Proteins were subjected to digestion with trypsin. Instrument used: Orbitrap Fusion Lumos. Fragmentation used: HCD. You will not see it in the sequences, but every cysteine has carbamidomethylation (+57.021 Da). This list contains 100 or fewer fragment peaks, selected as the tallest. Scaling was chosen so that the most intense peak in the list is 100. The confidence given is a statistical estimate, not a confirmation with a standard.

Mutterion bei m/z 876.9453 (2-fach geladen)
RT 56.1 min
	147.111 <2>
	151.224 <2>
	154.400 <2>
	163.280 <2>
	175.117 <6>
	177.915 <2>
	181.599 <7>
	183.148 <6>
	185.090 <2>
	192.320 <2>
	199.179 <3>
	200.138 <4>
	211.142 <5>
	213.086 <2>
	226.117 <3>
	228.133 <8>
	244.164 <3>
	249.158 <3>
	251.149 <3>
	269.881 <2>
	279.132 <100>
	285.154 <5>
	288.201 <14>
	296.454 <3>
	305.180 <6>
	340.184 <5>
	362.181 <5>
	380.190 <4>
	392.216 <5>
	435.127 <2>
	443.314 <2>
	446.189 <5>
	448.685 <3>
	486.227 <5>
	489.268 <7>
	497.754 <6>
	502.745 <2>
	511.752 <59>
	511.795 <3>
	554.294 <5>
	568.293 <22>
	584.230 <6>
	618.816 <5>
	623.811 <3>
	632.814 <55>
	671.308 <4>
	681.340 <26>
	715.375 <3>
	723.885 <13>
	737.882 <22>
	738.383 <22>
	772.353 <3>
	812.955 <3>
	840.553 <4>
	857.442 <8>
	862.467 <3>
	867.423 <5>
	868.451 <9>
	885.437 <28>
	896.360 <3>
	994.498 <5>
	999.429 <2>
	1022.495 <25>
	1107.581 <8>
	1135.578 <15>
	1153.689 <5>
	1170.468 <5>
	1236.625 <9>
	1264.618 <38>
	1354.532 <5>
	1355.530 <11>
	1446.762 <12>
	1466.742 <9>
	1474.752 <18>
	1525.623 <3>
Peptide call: VRDDANTLHIEPLPY
ID confidence: 99%
Molecular formula: C78H121N21O25 | Calculated mass: 1751.8842 Da | Error: -4.7 ppm | Cleavages seen: 9 of 14 | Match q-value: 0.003 | Neutral mass: 1751.876 Da | Specificity: one end was not made by the enzyme
Annotated peaks: 279.132 [y2] | 392.216 [y3] | 489.268 [y4] | 868.451 [y7] | 486.227 [b4] | 671.308 [b6] | 772.353 [b7] | 885.437 [b8] | 1022.495 [b9] | 511.752 [b9++] | 1135.578 [b10] | 568.293 [b10++] | 1264.618 [b11] | 632.814 [b11++] | 681.340 [b12++] | 1474.752 [b13] | 737.882 [b13++] | 867.423 [b8-H2O] | 502.745 [b9-H2O++] | 623.811 [b11-H2O++] | 857.442 [a8] | 994.498 [a9] | 1107.581 [a10] | 1236.625 [a11] | 1446.762 [a13] | 183.148 [int PL-CO] | 211.142 [int PL] | 251.149 [int LH] | 340.184 [int IEP] | 362.181 [int HIE-H2O] | 380.190 [int HIE] | 738.383 [b13++ 13C]